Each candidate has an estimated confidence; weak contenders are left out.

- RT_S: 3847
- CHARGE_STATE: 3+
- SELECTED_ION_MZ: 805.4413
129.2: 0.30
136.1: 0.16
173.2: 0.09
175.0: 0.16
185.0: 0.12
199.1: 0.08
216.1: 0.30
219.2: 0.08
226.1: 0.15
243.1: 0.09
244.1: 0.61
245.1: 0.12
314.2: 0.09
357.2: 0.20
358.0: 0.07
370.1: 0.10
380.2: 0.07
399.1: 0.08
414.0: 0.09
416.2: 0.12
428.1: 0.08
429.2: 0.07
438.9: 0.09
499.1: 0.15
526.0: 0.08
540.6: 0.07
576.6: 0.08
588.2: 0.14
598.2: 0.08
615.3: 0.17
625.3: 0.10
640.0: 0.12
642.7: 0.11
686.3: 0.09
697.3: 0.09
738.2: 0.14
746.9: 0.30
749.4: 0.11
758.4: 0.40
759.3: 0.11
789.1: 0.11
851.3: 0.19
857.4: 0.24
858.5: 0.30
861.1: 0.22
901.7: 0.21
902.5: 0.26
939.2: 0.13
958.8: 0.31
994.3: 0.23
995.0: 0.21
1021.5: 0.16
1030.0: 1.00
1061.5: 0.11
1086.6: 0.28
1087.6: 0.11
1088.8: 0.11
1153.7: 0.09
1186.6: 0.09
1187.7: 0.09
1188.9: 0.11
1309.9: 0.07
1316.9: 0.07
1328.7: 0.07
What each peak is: 175.0 -> y1 +R; 416.2 -> y3 +KL; 588.2 -> y5 +GD; 758.4 -> y7 +GI; 380.2 -> y7(2+); 1186.6 -> y11; 858.5 -> y16(2+); 958.8 -> y18(2+) +LS; 994.3 -> y19(2+) +A; 1030.0 -> y20(2+) +A; 244.1 -> b2 +NE; 357.2 -> b3 +I; 428.1 -> b4 +A; 499.1 -> b5 +A; 399.1 -> y3-NH3; 226.1 -> b2-H2O; 216.1 -> a2; 857.4 -> y8 or b17(2+); 358.0 -> b3 M+1; 759.3 -> y7 M+1
Peptide: NEIAALSNTGKEVMVVGIGDKLR
Confidence: very high
Next best: n/a
Mods: none; Chemical formula: C103H180N30O34S; Calculated mass: 2413.2999 Da; Error: +0.9 ppm; Intensity explained: 46%; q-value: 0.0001

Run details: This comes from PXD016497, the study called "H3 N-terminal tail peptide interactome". Sample organism: Xenopus laevis. Sample details: material: egg extract; extract: biotinylated H3.3 N-terminal tail peptide pull-down, streptavidin beads. Proteins were subjected to digestion with trypsin. Fragmentation: HCD; instrument: Orbitrap Fusion. Fragments were measured at unit resolution, so match them within 0.5 m/z.